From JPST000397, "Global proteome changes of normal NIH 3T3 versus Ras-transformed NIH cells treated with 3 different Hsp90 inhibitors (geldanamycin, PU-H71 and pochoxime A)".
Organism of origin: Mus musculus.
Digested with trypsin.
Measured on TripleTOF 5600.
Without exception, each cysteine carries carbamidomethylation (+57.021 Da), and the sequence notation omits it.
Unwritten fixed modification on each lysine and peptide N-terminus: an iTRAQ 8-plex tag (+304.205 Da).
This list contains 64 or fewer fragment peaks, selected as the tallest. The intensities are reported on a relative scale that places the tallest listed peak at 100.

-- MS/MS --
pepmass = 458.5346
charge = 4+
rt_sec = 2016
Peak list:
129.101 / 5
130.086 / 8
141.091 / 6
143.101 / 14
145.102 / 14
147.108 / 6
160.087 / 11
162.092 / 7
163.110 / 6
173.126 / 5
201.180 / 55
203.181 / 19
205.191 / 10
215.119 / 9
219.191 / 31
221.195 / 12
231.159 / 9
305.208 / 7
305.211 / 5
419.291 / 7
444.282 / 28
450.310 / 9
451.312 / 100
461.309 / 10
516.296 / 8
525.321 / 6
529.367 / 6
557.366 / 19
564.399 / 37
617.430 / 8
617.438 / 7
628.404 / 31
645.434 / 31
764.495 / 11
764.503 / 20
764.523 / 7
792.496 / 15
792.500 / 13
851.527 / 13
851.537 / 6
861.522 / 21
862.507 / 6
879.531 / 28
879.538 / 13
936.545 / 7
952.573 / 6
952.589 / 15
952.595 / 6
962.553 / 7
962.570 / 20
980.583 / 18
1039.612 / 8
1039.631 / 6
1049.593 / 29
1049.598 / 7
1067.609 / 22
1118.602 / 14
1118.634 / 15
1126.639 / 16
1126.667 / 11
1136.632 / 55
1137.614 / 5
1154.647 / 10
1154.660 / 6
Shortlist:
1. RIAFSTSSLLK 99%
Mods: only the fixed ones; Molecular formula: C69[13C]14H143N21[15N]2O22; Calculated monoisotopic mass: 1830.1188 Da; Precursor mass error: -5.2 ppm; Bond coverage: 9 of 10
Peaks accounted for:
231.16  b1++
305.21  whole tag
451.31  y1
461.31  b1
557.37  b2-NH3
564.40  y2
617.44  a3
628.40  b3-NH3
645.43  b3
764.50  a4
764.52  y4
792.50  b4
851.54  y5
861.52  b5-H2O
862.51  b5-NH3
879.54  b5
952.59  a6
952.60  y6
962.57  b6-H2O
980.58  b6
1039.61  a7
1039.63  y7
1049.60  b7-H2O
1067.61  b7
1136.63  b8-H2O
1137.61  b8-NH3
1154.65  b8